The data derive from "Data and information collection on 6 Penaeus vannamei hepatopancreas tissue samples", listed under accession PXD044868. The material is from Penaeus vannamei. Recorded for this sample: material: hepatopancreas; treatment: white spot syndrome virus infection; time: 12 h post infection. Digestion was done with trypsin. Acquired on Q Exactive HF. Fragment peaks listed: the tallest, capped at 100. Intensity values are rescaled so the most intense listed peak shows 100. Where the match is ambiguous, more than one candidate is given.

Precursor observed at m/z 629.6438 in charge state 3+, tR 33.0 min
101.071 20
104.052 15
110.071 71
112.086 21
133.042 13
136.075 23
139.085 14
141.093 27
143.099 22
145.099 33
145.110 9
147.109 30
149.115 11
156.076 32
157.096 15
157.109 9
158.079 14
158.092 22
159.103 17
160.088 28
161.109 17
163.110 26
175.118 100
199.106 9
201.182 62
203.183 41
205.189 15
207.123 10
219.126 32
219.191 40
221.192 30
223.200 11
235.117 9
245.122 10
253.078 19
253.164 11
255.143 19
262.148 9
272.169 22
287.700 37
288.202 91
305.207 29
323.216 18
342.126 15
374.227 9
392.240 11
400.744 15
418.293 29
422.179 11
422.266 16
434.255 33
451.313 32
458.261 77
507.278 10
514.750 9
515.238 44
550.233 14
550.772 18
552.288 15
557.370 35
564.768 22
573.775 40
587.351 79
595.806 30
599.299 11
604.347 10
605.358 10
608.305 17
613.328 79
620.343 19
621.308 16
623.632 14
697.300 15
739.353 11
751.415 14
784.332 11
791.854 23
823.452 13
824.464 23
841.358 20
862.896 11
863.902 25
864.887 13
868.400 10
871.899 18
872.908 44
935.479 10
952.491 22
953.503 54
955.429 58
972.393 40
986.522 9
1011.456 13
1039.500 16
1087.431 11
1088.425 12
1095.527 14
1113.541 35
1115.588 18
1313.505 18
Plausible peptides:
* (itraq8)-LRPEDMGSFQC(cam)SR: very high, 99%
Molecular formula: C71[13C]7H127N24[15N]O25S2
Explained intensity: 28%
Backbone bonds with an ion: 11 of 12
Source protein: Uncharacterized protein (C7M84_006261, A0A423TFQ5)
Species: Penaeus vannamei
Peak identities:
m/z 101.071: Q immonium
m/z 104.052: M immonium
m/z 112.086: R-17 immonium
m/z 133.042: C(cam) immonium
m/z 157.109: y(1)-18
m/z 158.092: y(1)-17
m/z 175.118: y(1)
m/z 245.122: y(2)-17
m/z 262.148: y(2)
m/z 287.700: b(2)(2+)
m/z 305.207: whole tag
m/z 342.126: int(PED)
m/z 392.240: b(4)-17(2+)
m/z 400.744: b(4)(2+)
m/z 418.293: b(1)
m/z 422.179: y(3)
m/z 458.261: b(5)(2+)
m/z 550.233: y(4)
m/z 552.288: b(7)(2+)
m/z 557.370: b(2)-17
m/z 595.806: b(8)(2+)
m/z 623.632: precursor-18(3+)
m/z 697.300: y(5)
m/z 784.332: y(6)
m/z 841.358: y(7)
m/z 972.393: y(8)
m/z 1087.431: y(9)
m/z 1088.425: y(9) 13C
m/z 1313.505: y(11)